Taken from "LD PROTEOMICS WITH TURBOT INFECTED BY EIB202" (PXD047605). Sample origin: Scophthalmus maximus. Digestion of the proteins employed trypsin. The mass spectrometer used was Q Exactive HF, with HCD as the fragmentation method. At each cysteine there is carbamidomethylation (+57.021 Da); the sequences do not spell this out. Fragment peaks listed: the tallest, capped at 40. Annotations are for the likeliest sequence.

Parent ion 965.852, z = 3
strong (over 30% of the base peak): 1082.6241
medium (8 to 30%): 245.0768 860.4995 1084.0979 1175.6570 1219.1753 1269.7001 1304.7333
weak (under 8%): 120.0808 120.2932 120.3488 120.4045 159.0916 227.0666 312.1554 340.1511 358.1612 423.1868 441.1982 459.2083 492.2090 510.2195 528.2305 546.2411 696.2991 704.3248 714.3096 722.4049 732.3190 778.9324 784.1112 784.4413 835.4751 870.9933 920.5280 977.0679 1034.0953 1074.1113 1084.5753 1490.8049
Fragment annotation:
mz,ion
120.08,F immonium
159.09,W immonium
227.07,b2-H2O
245.08,b2
340.15,b3-H2O
358.16,b3
441.20,b4-H2O
459.21,b4
528.23,b5-H2O
546.24,b5
704.32,a6
714.31,b6-H2O
732.32,b6
778.93,y14^2
835.48,y15^2
860.50,y8
870.99,y16^2
920.53,y17^2
977.07,y18^2
1034.10,y19^2
1074.11,y20-NH3^2
1082.62,y20^2
1175.66,y21^2
1219.18,y22^2
1269.70,y23^2
Peptide candidates:
#1 EDLTSWPNLVALLNRPTDPASLGIFR, 90%
PTMs: none
Cleavages seen: 12 of 25
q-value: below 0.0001